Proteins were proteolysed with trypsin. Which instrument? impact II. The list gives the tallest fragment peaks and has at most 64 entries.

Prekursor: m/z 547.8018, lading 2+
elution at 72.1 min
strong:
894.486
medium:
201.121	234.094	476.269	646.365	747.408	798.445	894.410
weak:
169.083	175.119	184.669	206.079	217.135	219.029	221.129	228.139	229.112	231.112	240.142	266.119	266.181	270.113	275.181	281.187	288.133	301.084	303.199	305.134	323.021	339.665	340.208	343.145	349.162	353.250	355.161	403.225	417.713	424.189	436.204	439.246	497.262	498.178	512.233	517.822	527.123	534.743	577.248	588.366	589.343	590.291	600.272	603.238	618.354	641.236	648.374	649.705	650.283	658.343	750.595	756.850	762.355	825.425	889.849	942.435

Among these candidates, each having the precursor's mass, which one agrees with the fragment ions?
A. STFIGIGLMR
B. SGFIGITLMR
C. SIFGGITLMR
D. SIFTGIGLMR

Final answer: D, SIFTGIGLMR. Matches (b and y ions) = 4 for A, 1 for B, 4 for C and 7 for D.

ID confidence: 99%
Fragment annotation:
175.119	y1
476.269	y4
589.343	y5
646.365	y6
747.408	y7
894.486	y8
201.121	b2
658.343	b7-H2O